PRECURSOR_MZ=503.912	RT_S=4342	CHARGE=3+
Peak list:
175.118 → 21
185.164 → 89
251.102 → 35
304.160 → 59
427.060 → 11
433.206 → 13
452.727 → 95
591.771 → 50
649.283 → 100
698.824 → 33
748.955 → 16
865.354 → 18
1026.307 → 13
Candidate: LVDYDTRVDEER
Confidence in the match: 0.99
Alternatives: -
Modifications: none
Formula: C63H100N18O25
Monoisotopic mass: 1508.7107 Da
Share of listed intensity explained: 83%
Bond coverage: 7 of 11
Observed mass: 1508.714 Da
Marked peaks: y(10)^2 = 649.283; y(7)^2 = 452.727; a(2) = 185.164; y(2) = 304.160; y(9)^2 = 591.771; y(11)^2 = 698.824; y(1) = 175.118; y(3) = 433.206

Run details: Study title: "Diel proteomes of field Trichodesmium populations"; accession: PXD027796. Recorded for this sample: organism: Trichodesmium; material: colonies of mixed morphology; setting: open ocean surface, subtropical Atlantic; extract: SDS protein extract, tryptic digest. Proteins were digested with trypsin. Mass spectrometer used: Q Exactive HF.